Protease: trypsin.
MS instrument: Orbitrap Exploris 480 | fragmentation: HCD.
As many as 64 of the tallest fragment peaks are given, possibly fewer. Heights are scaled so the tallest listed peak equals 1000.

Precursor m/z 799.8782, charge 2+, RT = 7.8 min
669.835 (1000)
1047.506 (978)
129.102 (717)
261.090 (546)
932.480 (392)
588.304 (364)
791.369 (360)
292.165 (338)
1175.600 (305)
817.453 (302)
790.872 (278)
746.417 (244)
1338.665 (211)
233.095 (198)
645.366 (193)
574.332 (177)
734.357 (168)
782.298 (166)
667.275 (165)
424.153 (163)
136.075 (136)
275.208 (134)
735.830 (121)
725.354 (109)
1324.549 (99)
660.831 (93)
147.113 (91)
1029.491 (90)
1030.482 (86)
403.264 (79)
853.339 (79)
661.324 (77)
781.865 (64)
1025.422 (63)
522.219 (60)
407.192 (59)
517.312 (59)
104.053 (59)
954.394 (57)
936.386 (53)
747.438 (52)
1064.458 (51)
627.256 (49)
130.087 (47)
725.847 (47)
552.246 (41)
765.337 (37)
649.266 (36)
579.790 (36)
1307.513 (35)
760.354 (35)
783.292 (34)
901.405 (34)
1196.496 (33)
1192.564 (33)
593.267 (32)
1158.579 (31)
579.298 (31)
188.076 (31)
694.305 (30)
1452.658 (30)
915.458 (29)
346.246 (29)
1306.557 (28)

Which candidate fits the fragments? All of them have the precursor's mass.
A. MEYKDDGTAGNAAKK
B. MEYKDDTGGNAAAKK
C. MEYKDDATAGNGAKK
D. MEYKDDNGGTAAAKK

Chosen: C (MEYKDDATAGNGAKK).

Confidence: 99%
Annotated peaks: 104.053 -> immonium M | 129.102 -> y1-H2O | 130.087 -> y1-NH3 | 136.075 -> immonium Y | 147.113 -> y1 | 233.095 -> a2 | 261.090 -> b2 | 275.208 -> y2 | 292.165 -> int YK | 346.246 -> y3 | 403.264 -> y4 | 407.192 -> int YKD | 424.153 -> b3 | 517.312 -> y5 | 522.219 -> int YKDD | 552.246 -> b4 | 574.332 -> y6 | 579.298 -> y12-H2O^2+ | 579.790 -> y12-NH3^2+ | 588.304 -> y12^2+ | 627.256 -> b12^2+ | 645.366 -> y7 | 649.266 -> b5-H2O | 660.831 -> y13-H2O^2+ | 661.324 -> y13-NH3^2+ | 667.275 -> b5 | 669.835 -> y13^2+ | 725.354 -> y14-H2O^2+ | 725.847 -> y14-NH3^2+ | 734.357 -> y14^2+ | 746.417 -> y8 | 782.298 -> b6 | 790.872 -> precursor-H2O^2+ | 791.369 -> precursor-NH3^2+ | 817.453 -> y9 | 853.339 -> b7 | 915.458 -> y10-NH3 | 932.480 -> y10 | 936.386 -> b8-H2O | 954.394 -> b8 | 1025.422 -> b9 | 1029.491 -> y11-H2O | 1030.482 -> y11-NH3 | 1047.506 -> y11 | 1158.579 -> y12-NH3 | 1175.600 -> y12 | 1196.496 -> b11 | 1307.513 -> b13-NH3 | 1324.549 -> b13 | 1338.665 -> y13 | 1452.658 -> b14